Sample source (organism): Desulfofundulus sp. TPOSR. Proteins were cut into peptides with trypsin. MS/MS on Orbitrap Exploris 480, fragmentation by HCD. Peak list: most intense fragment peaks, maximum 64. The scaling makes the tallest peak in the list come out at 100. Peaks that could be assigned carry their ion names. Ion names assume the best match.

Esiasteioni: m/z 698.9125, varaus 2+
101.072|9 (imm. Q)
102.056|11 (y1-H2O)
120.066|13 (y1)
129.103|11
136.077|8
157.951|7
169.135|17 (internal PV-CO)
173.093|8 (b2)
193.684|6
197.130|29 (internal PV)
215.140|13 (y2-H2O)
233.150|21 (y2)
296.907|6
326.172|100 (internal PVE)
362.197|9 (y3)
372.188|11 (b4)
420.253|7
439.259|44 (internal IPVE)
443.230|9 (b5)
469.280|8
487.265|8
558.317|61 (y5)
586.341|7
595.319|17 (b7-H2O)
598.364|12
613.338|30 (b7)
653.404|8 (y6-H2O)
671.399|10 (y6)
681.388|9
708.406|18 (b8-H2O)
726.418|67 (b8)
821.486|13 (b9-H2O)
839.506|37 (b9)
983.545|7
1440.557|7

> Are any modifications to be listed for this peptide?
No modification to report.

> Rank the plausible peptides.
1. TAAQAGLIIPVEIT, near certain, 99%

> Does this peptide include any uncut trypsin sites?
Zero.